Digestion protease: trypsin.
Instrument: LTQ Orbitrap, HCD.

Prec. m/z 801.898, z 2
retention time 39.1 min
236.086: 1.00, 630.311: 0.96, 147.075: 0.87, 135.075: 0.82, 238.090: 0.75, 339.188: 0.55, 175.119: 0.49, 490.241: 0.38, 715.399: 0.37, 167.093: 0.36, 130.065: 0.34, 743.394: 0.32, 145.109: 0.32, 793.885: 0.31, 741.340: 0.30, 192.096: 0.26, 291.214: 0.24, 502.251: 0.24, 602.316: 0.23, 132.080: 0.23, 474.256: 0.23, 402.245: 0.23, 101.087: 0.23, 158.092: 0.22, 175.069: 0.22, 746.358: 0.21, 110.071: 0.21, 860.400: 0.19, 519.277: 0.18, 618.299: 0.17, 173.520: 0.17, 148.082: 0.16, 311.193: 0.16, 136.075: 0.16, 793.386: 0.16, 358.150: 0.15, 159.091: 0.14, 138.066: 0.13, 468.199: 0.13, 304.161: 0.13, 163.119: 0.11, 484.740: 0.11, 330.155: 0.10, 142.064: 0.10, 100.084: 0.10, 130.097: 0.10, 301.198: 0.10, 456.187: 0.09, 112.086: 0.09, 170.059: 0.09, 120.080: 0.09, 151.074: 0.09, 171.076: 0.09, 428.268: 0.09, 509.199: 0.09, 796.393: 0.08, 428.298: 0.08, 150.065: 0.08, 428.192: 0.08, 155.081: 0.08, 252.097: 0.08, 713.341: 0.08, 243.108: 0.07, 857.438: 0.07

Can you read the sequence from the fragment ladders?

The 2+ precursor ion, m/z 801.898, has neutral mass 1601.781 Da.

The y series goes from the C-terminus, and its starting value is water plus a proton (19.018):
y1 175.119: +156.101 = R
y2 304.161: +129.042 = E
y3 490.241: +186.080 = W
y4 618.299: +128.058 = Q
y5 746.358: +128.059 = Q
y6 860.400: +114.042 = N
Between the last y ion and the whole peptide (MH+): 742.39 = an unread stretch

b ladder, starting at 1.007 for a proton, read from the N-terminus:
b1 339.188: +338.181 = H(+57.02) with the terminal +144.10
b2 502.251: +163.063 = Y
b3 630.311: +128.060 = Q
b4 743.394: +113.083 = L/I
b5 857.438: +114.044 = N

Peptide match (+144.10)-H(+57.02)YQINQQWER; calc. mass 1601.782 Da. The steps do not tell L from I, so the letters chosen there are not shown by the ladders.

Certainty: good, 90%
Ion assignments:
- imm H, 110.071
- imm R-NH3, 112.086
- imm Y, 136.075
- tag ion, 145.109
- y1-NH3, 158.092
- imm W, 159.091
- y1, 175.119
- y2, 304.161
- a1, 311.193
- b1, 339.188
- a2, 474.256
- b6-NH3++, 484.740
- y3, 490.241
- b2, 502.251
- a3, 602.316
- y4, 618.299
- b3, 630.311
- a4, 715.399
- b4, 743.394
- y5, 746.358
- p-NH3++, 793.386
- b5, 857.438
- y6, 860.400